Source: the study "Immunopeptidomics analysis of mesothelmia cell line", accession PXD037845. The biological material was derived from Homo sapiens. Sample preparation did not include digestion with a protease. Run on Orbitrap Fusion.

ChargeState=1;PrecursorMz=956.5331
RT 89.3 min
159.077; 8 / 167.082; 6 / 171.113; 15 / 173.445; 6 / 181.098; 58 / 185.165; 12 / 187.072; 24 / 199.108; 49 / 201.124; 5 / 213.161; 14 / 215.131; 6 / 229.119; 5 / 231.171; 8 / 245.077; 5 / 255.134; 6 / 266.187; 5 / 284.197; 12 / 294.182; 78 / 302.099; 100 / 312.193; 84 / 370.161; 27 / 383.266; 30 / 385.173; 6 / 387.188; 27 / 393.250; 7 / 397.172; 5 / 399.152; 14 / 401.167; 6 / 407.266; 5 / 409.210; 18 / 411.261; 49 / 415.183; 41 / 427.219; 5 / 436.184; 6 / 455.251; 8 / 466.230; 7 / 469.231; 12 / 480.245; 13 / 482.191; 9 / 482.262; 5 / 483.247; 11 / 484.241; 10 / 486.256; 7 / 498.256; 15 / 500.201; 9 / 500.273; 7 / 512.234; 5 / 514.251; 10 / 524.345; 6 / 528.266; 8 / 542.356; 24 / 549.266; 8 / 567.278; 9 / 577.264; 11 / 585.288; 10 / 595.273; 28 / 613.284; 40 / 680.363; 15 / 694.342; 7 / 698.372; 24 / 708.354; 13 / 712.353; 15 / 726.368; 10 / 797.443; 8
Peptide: GEDLPTIVI
ID confidence: 0.99
Modified residues: none
Molecular formula: C43H73N9O15
Bond coverage: 6 of 8
Protein match: BOS complex subunit NCLN (NCLN, Q969V3)
Residues: 213-221
Order taken from the database: G1-E2, V8-I9
Fragment matches:
y2 231.171
y5 542.356
b2 187.072
b3 302.099
b4 415.183
b5 512.234
b6 613.284
b7 726.368
y2-H2O 213.161
y5-H2O 524.345
b4-H2O 397.172
b6-H2O 595.273
b7-H2O 708.354
a2 159.077
a4 387.188
a5 484.241
a6 585.288
a7 698.372
int. LPT-H2O 294.182
int. LPT 312.193
int. PTIV 411.261
int. DLPT 427.219